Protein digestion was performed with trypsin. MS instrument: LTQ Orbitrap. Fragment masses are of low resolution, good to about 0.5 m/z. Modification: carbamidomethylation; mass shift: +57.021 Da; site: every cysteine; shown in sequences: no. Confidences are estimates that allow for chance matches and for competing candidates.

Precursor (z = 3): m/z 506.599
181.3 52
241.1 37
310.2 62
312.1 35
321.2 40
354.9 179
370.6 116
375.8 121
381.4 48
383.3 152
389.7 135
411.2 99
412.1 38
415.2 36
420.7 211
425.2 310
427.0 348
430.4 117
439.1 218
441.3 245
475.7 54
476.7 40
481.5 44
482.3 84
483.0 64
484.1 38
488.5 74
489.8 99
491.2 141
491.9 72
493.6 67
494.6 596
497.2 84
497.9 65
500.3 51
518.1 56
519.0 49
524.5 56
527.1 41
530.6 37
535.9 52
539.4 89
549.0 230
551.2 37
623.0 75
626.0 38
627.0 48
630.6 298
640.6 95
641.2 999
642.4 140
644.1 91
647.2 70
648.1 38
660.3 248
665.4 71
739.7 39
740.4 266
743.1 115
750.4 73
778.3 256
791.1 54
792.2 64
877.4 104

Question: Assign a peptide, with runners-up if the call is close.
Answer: VK[+6.0201]EGMNIVEAMER[+6.0201] (0.99)

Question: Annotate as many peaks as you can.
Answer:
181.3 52 ?
241.1 37 ?
310.2 62 y2
312.1 35 ?
321.2 40 ?
354.9 179 ?
370.6 116 y6^2+
375.8 121 ?
381.4 48 ?
383.3 152 ?
389.7 135 b7^2+
411.2 99 ?
412.1 38 ?
415.2 36 ?
420.7 211 ?
425.2 310 ?
427.0 348 y7^2+
430.4 117 b8-H2O^2+
439.1 218 b8^2+
441.3 245 y3
475.7 54 ?
476.7 40 ?
481.5 44 ?
482.3 84 ?
483.0 64 ?
484.1 38 ?
488.5 74 ?
489.8 99 ?
491.2 141 ?
491.9 72 ?
493.6 67 ?
494.6 596 b9-H2O^2+
497.2 84 ?
497.9 65 ?
500.3 51 ?
518.1 56 ?
519.0 49 ?
524.5 56 ?
527.1 41 ?
530.6 37 ?
535.9 52 ?
539.4 89 b10^2+
549.0 230 ?
551.2 37 b5
623.0 75 ?
626.0 38 ?
627.0 48 ?
630.6 298 ?
640.6 95 ?
641.2 999 y5
642.4 140 y5 13C
644.1 91 ?
647.2 70 ?
648.1 38 ?
660.3 248 b12-H2O^2+
665.4 71 b6
739.7 39 ?
740.4 266 y6
743.1 115 ?
750.4 73 ?
778.3 256 b7
791.1 54 ?
792.2 64 ?
877.4 104 b8

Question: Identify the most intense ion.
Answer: m/z 641.2: y5, the last 5 residues (EAMER), charge 1+.

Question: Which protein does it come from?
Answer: Peptidyl-prolyl cis-trans isomerase A (Ppia, P17742), residues 132 to 144.